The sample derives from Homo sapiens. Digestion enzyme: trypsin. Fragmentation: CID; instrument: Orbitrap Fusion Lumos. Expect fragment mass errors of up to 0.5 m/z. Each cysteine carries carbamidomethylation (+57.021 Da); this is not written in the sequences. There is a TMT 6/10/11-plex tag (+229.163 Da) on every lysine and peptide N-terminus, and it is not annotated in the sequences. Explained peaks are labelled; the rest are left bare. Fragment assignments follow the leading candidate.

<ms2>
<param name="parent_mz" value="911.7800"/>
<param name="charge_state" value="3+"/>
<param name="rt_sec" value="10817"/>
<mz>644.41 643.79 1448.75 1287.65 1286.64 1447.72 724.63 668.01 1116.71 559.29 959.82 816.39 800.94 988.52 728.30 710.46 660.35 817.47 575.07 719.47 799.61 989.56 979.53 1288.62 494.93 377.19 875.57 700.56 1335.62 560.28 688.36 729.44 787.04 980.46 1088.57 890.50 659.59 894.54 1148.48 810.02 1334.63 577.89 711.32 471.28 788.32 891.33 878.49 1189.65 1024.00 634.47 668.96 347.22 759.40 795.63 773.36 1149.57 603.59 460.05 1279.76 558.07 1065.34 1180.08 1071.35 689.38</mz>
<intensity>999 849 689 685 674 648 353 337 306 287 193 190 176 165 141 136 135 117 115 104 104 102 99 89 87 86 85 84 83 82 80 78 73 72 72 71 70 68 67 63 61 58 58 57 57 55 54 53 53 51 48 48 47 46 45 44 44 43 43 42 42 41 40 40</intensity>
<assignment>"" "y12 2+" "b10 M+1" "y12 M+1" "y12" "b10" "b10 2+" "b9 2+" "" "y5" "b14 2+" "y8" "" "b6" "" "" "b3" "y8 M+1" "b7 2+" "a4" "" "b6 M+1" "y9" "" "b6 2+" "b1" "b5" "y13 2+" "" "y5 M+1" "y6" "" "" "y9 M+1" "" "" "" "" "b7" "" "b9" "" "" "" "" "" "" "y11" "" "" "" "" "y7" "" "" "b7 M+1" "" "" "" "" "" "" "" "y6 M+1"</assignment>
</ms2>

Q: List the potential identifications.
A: M(ox)PWSQLCGELPPLYGAEPEASR
Confidence: very high, 99%

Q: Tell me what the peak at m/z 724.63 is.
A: m/z 724.63 is identified as b10 2+, representing the first 10 residues (MPWSQLCGEL), charge 2+.